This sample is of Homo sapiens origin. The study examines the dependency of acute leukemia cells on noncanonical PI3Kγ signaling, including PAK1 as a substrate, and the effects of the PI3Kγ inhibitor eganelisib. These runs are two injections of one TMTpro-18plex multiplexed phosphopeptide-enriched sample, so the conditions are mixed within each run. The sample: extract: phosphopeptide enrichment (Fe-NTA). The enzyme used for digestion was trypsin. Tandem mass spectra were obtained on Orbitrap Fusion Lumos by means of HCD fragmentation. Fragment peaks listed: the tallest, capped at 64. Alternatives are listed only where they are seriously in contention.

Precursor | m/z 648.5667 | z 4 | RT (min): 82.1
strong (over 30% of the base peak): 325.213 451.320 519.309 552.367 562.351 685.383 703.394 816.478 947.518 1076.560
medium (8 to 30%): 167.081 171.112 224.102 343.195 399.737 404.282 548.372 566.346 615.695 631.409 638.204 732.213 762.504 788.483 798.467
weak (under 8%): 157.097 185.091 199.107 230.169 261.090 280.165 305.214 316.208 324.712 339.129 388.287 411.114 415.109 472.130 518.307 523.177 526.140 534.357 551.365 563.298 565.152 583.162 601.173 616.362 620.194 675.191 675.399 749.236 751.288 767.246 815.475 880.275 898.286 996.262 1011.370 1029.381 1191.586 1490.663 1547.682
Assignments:
ion	m/z
y1 +K[TMTpro]	451.320
y2 +T	552.367
y3(2+) +P	325.213
y4 +L	762.504
b1 +[TMTpro]-V	404.282
b2 +D	519.309
b3 +P	616.362
b4 +S	703.394
b5 +L	816.478
b6 +M	947.518
b7 +E	1076.560
b8 +D	1191.586
y2-H2O	534.357
y3-H2O	631.409
y3-H2O(2+)	316.208
b4-H2O	685.383
b5-H2O	798.467
b11-H3PO4	1490.663
b12-H3PO4	1547.682
a4	675.399
a5	788.483
int PS-CO	157.097
int PS-H2O	167.081
int PT-CO	171.112
int PS	185.091
int PT	199.107
int ME	261.090
cleaved tag	305.214
First choice: [TMTpro]-VDPSLMEDS[Phospho]DDGPSLPTK[TMTpro]
Assignment confidence: likely
Other candidates: [TMTpro]-VDPSLMEDSDDGPS[Phospho]LPTK[TMTpro] [unlikely]
Too few site-determining ions to place the modification firmly.
Taxon: Homo sapiens